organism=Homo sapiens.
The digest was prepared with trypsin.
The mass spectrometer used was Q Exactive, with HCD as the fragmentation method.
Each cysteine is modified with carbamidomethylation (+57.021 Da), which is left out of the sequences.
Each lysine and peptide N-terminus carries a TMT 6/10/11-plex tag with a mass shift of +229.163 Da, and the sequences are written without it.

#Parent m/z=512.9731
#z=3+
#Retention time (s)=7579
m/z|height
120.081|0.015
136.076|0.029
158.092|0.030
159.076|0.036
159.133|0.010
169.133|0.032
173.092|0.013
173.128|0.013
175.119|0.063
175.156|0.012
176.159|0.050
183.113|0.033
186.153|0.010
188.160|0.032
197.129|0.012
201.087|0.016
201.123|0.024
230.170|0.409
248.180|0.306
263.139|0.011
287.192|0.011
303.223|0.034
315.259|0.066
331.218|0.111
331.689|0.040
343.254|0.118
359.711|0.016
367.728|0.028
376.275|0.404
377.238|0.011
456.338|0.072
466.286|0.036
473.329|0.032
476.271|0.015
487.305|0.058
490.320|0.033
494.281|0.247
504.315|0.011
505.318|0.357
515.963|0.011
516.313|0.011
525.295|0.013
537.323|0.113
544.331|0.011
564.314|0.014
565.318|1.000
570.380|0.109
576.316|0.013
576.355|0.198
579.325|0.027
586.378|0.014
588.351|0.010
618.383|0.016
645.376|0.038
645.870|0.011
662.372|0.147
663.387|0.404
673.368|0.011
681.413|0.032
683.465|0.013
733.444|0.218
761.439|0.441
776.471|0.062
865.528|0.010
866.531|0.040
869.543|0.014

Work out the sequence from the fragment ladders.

The precursor's neutral mass is 1535.897 Da, given m/z 512.9731 and charge 3+.

y series (read from the C-terminus; start 19.018, water plus a proton):
y1 376.275: +357.257 = K(+229.16)
y2 505.318: +129.043 = E
y3 576.355: +71.037 = A
y4 663.387: +87.032 = S
y5 776.471: +113.084 = L/I
Interval from the last y ion to the full peptide (MH+): 760.43 = unidentified residues

Take a proton (1.007) as the start and read the b series from the N-terminus:
b1 331.218: +330.211 = T with the terminal +229.16
b2 494.281: +163.063 = Y
b3 565.318: +71.037 = A
b4 662.372: +97.054 = P
b5 761.439: +99.067 = V

We match the spectrum to TYAPVISAEK, calculated mass 1535.896 Da. These steps cannot tell L from I.

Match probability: 0.99
Annotation:
mz,ion
136.076,imm. Y
159.076,internal SA
169.133,internal PV-CO
173.092,internal AE-CO
173.128,internal IS-CO
183.113,internal IS-H2O
197.129,internal PV
201.087,internal AE
201.123,internal IS
230.170,whole tag
303.223,a(1)+
331.218,b(1)+
376.275,y(1)+
466.286,a(2)+
476.271,b(2)-H2O+
487.305,y(2)-H2O+
494.281,b(2)+
505.318,y(2)+
537.323,a(3)+
565.318,b(3)+
576.355,y(3)+
645.376,y(4)-H2O+
662.372,b(4)+
663.387,y(4)+
733.444,a(5)+
761.439,b(5)+
776.471,y(5)+